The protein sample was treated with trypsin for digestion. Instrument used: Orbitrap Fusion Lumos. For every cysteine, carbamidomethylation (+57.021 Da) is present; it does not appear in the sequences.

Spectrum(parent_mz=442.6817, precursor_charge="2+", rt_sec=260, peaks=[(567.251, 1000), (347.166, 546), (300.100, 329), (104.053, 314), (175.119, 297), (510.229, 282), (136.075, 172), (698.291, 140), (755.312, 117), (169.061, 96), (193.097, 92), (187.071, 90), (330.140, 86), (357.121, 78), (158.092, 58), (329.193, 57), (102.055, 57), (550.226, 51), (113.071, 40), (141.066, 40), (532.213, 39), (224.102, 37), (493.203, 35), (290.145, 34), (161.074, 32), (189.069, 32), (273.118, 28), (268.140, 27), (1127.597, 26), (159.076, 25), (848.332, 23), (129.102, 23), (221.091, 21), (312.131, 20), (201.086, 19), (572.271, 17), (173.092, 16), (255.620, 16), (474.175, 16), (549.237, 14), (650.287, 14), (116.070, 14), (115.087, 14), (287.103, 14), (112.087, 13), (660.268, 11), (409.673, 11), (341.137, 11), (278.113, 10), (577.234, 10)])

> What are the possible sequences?
1. EGMGYGDR | firm, 99%

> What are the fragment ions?
- 102.055: a1
- 104.053: M immonium
- 112.087: R-NH3 immonium
- 136.075: Y immonium
- 158.092: y1-NH3
- 159.076: a2
- 161.074: internal GM-CO
- 169.061: b2-H2O
- 175.119: y1
- 187.071: b2
- 189.069: internal GM
- 193.097: internal GY-CO
- 221.091: internal GY
- 255.620: y4^2
- 273.118: y2-NH3
- 278.113: internal GYG
- 290.145: y2
- 300.100: b3-H2O
- 330.140: y3-NH3
- 341.137: y6-NH3^2
- 347.166: y3
- 357.121: b4-H2O
- 493.203: y4-NH3
- 510.229: y4
- 549.237: y5-H2O
- 550.226: y5-NH3
- 567.251: y5
- 698.291: y6
- 755.312: y7

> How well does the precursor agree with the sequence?
m/z (calc) = 442.6820; error = -0.6 ppm.